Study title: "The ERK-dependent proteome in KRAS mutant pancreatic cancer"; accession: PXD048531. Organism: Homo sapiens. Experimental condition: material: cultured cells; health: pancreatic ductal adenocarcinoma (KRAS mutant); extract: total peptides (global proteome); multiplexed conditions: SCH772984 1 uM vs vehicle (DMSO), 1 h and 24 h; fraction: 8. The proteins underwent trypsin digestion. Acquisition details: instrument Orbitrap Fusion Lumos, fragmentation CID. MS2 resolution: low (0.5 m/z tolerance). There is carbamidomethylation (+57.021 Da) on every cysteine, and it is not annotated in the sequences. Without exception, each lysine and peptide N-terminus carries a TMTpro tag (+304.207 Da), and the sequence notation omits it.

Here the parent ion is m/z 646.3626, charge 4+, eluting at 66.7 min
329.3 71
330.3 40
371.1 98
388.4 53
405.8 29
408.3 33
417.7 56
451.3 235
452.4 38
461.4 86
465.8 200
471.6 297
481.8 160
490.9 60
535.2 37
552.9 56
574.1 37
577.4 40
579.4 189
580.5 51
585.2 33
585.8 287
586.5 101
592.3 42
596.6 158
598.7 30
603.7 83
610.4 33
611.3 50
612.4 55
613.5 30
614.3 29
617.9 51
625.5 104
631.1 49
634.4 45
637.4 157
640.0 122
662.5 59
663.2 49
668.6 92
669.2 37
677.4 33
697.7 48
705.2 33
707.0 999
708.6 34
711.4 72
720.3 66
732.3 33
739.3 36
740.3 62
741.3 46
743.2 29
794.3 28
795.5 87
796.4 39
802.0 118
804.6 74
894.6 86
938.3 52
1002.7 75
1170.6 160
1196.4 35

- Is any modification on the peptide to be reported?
  No, there is none to report.

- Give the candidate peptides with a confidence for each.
  1) QGLETFKPDYSEQK [99%]

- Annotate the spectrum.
  451.3 (y(1)) | 452.4 (y(1) 13C) | 579.4 (y(2)) | 580.5 (y(2) 13C) | 585.8 (y(7)²⁺) | 707.0 (b(7)²⁺) | 795.5 (y(4)) | 796.4 (y(4) 13C) | 802.0 (y(8)²⁺) | 894.6 (b(10)²⁺) | 1002.7 (b(12)²⁺) | 1170.6 (y(7))

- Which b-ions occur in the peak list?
  b7, b10 and b12.

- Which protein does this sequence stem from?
  FMR1-interacting protein NUFIP2 (NUFIP2, Q7Z417), residues 256 to 269.